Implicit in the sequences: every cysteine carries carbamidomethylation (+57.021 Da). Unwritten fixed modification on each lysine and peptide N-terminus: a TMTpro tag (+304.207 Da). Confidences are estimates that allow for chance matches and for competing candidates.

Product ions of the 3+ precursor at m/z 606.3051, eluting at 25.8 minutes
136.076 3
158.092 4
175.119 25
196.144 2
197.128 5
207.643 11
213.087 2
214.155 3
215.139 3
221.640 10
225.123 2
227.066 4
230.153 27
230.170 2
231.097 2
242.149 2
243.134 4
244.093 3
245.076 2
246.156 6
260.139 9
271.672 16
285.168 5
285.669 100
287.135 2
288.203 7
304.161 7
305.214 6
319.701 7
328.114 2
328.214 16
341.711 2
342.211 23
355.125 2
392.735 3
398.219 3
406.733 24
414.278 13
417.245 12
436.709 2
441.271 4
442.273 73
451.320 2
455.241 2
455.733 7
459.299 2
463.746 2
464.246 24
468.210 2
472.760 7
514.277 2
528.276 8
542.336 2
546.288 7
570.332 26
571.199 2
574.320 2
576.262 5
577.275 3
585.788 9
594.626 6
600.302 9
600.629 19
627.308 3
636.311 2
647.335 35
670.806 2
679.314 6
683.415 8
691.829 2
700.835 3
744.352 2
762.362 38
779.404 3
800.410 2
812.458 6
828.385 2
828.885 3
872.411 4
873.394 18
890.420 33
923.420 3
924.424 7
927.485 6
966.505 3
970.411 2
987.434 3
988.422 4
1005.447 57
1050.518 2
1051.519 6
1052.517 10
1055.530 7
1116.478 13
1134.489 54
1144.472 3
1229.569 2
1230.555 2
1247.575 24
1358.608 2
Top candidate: HQLEDQDTEIER (confident)
Modified residues: only the fixed ones
Elemental formula: C69[13C]7H122N20[15N]2O29
Cleavages seen: 11 of 11
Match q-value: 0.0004
Source protein: Ras-specific guanine nucleotide-releasing factor 2 (Rasgrf2, P70392)
Protein positions: 166-177
Organism: Mus musculus
Neutral mass: 1815.893 Da
Residues the ladder does not order: none
Identified fragments:
158.092 y1-17
175.119 y1
213.087 int(TE-18)
214.155 int(QL-28)
215.139 int(LE-28)
221.640 b1^2
225.123 int(LE-18)
227.066 int(ED-18)
231.097 int(TE)
242.149 int(QL)
243.134 int(LE)
244.093 int(DQ)
245.076 int(ED)
285.669 b2^2
287.135 y2-17
304.161 y2
305.214 whole tag
342.211 b3^2
398.219 b4-17^2
406.733 b4^2
414.278 a1
417.245 y3
436.709 y7-18^2
442.273 b1
455.241 b5-18^2
455.733 b5-17^2
464.246 b5^2
528.276 b6^2
542.336 a2
546.288 y4
570.332 b2
577.275 b7-17^2
585.788 b7^2
600.302 parent-18^3
600.629 parent-17^3
627.308 b8-18^2
636.311 b8^2
647.335 y5
679.314 y11-18^2
683.415 b3
691.829 b9-18^2
700.835 b9^2
744.352 y6-18
762.362 y6
812.458 b4
872.411 y7-18
873.394 y7-17
890.420 y7
927.485 b5
987.434 y8-18
988.422 y8-17
1005.447 y8
1116.478 y9-18
1134.489 y9
1229.569 y10-18
1230.555 y10-17
1247.575 y10
1358.608 y11-17

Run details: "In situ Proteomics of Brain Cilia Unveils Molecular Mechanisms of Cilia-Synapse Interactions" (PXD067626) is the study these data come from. Species of origin: Mus musculus. The sample: extract: streptavidin-enriched biotinylated proteins; fraction: fraction 1. Protease used: trypsin. The method of fragmentation was HCD.